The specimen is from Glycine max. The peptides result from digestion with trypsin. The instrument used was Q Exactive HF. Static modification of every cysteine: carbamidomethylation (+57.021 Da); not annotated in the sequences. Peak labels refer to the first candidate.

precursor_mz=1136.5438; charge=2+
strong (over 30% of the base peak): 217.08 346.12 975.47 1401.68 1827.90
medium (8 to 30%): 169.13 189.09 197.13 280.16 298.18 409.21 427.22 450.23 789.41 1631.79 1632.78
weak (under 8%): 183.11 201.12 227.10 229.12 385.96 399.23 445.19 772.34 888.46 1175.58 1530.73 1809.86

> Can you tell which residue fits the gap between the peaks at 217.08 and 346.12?
The step is 129.04; glutamate (E) has residue mass 129.04 and matches it.

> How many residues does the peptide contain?
Its length is 21 residues.

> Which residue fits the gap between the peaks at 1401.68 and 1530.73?
Taking the difference yields 129.05, in agreement with glutamate (E), residue mass 129.04.

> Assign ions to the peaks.
169.13 (int. VP-CO), 183.11 (int. VT-H2O), 189.09 (a2), 197.13 (int. VP), 201.12 (int. VT), 217.08 (b2), 227.10 (int. EP), 229.12 (int. EV), 280.16 (int. PVT-H2O), 298.18 (int. PVT), 346.12 (b3), 427.22 (int. PVTE), 445.19 (b4), 450.23 (y4), 789.41 (y7), 975.47 (y9), 1175.58 (y11), 1401.68 (y13), 1530.73 (y14), 1631.79 (y15), 1632.78 (y15 isotope), 1827.90 (y17)

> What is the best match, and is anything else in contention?
SEEVPVTEPESIGEPLESTSR, probability 99%

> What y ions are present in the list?
y4, y7, y9, y11, y13, y14, y15 and y17.

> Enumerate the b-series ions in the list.
b2, b3 and b4.

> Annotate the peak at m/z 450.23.
Peak m/z 450.23 -> y4: the last 4 residues (STSR), charge 1+.

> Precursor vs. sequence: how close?
Error -1.0 ppm vs. calculated m/z 1136.5450.